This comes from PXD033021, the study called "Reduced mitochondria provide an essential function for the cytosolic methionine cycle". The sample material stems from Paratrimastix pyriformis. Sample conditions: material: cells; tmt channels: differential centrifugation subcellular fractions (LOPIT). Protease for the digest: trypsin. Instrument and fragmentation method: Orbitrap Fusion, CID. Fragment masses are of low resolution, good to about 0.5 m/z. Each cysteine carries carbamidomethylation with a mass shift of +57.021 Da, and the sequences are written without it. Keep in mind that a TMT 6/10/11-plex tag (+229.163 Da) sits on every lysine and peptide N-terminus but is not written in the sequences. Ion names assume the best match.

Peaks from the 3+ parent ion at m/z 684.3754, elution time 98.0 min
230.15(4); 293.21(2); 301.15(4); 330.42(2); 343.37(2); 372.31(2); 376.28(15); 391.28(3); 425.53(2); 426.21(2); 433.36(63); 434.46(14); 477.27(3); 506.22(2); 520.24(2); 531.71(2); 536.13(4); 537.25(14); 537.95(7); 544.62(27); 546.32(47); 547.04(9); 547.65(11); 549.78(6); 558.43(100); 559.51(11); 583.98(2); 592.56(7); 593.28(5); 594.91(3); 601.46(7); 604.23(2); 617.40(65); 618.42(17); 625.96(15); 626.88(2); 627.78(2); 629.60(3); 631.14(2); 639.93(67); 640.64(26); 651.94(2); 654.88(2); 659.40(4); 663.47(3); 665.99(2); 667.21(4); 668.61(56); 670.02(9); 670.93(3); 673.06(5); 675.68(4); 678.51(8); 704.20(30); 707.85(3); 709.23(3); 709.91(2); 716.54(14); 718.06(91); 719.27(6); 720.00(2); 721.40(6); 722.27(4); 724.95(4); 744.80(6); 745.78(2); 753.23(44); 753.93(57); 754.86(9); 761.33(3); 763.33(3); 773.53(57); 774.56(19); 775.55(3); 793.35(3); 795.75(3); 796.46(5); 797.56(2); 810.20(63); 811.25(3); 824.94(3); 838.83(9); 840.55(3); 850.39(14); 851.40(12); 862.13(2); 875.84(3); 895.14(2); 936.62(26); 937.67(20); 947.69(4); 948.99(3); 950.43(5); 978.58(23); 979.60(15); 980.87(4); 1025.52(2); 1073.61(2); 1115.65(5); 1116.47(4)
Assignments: 558.43 is b7 2+ or b3, 718.06 is b10 2+, 639.93 is b8 2+, 617.40 is y4, 433.36 is y2, 810.20 is b12 2+, 773.53 is y6, 668.61 is b9 2+, 546.32 is y3, 753.23 is b11 2+, 936.62 is y7, 978.58 is b6, 774.56 is y6 isotope, 618.42 is y4 isotope, 376.28 is y1, 979.60 is b6 isotope, 537.25 is y8 2+, 716.54 is y5, 850.39 is b5, 434.46 is y2 isotope, 838.83 is b13 2+, 601.46 is y9 2+, 721.40 is b4, 1115.65 is b7, 301.15 is b1, 1116.47 is b7 isotope, 840.55 is y12 2+, 372.31 is b2, 665.99 is y10 2+, 1073.61 is y8
Peptide candidates:
* AAWYEQHYGVALGK (99%)
Modified residues: only the fixed ones
Molecular formula: C91[13C]8H145N21[15N]2O24
Calculated monoisotopic mass: 2050.1042 Da
Error: +0.1 ppm
Explained intensity: 67%
Cleavages seen: 12 of 13
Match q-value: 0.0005
Protein match: 40S ribosomal protein S8 (PAPYR_8712, A0ABQ8UH82)
Protein's organism: Paratrimastix pyriformis
Precursor neutral mass: 2050.104 Da
Order not fixed by the main ion series: W3-Y4